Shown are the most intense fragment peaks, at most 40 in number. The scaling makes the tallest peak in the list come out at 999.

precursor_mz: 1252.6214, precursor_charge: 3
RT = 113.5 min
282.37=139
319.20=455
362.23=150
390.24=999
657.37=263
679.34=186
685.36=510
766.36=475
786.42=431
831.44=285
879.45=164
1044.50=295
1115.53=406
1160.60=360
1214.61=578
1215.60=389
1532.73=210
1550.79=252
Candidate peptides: {"LLTGYHTEEAVYATPNYGDRVSGTPALLSSSDAATK": 0.90}
Molecular formula: C164H255N43O58
Monoisotopic mass: 3754.8326 Da
Intensity explained: 78%
Cleavages seen: 11 of 35
Source protein: Uncharacterized protein (LtaPh_3522600, A0A640KTP1)
Residues: 63-98
Protein's organism: Leishmania tarentolae
Precursor neutral mass: 3754.842 Da
Explained peaks: y3 (319.20); y4 (390.24); a6 (657.37); y7 (679.34); b6 (685.36); y8 (766.36); b7 (786.42); y9 (879.45); b9 (1044.50); b10 (1115.53); y12 (1160.60); b11 (1214.61)

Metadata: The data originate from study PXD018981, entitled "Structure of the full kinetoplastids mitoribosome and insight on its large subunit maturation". The study's record names Leishmania tarentolae and Trypanosoma cruzi cruzi. The enzyme used for digestion was trypsin. MS instrument: Q Exactive | fragmentation: HCD.